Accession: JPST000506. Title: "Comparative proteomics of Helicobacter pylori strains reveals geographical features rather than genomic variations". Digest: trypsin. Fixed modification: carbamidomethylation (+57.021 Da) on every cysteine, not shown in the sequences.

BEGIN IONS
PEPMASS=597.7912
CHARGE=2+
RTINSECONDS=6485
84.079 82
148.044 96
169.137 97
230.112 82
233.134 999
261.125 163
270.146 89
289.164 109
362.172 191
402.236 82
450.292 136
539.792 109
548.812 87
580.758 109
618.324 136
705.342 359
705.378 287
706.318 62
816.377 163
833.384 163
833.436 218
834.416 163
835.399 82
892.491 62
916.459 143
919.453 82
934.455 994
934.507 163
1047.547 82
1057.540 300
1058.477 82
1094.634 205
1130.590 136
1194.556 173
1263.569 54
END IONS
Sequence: M(ox)ITQSSELNR, very high
PTMs: oxidation on M1
Molecular formula: C47H83N15O19S
Mass error: -2.7 ppm
Explained intensity: 52%
Cleavages seen: 6 of 9
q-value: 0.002
Neutral mass: 1193.568 Da
Order not fixed by the main ion series: S6-L8, N9-R10
Peak assignments:
  289.164 y(2)
  618.324 y(5)
  705.342 y(6)
  934.455 y(8)
  1047.547 y(9)
  261.125 b(2)
  362.172 b(3)
  816.377 y(7)-NH3
  916.459 y(8)-H2O
  233.134 a(2)
  230.112 int. TQ